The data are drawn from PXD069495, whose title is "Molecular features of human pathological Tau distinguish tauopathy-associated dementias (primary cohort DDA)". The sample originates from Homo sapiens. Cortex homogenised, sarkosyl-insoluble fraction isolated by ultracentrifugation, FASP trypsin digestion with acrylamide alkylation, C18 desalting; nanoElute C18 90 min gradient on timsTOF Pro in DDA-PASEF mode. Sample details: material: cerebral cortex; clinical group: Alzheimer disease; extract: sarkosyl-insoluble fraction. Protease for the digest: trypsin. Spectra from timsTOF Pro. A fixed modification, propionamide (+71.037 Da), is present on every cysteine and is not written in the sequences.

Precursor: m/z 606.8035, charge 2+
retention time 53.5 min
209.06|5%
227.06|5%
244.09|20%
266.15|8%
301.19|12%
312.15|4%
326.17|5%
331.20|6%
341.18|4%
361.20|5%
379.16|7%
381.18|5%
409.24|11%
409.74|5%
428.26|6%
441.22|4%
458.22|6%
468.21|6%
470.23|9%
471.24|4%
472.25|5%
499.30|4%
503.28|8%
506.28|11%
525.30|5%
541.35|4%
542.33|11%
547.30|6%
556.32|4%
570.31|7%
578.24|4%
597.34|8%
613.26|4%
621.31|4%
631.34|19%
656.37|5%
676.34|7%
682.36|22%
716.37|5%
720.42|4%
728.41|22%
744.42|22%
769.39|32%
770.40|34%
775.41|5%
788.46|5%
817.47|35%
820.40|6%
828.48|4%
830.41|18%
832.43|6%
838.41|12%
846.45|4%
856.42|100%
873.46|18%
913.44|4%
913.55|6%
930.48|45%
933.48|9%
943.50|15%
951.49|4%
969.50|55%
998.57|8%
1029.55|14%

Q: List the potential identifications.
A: DQISSGFFSPK 99%

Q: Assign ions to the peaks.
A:
| m/z | ion |
|---|---|
| 331.20 | y3 +SPK |
| 682.36 | y6 +GFF |
| 769.39 | y7 +S |
| 856.42 | y8 +S |
| 969.50 | y9 +I |
| 244.09 | b2 +DQ |
| 838.41 | y8-H2O |
| 951.49 | y9-H2O |
| 227.06 | b2-NH3 |
| 379.16 | SSGF internal |

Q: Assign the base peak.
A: That's y8 at m/z 856.42, in other words the last 8 residues (SSGFFSPK), charge 1+.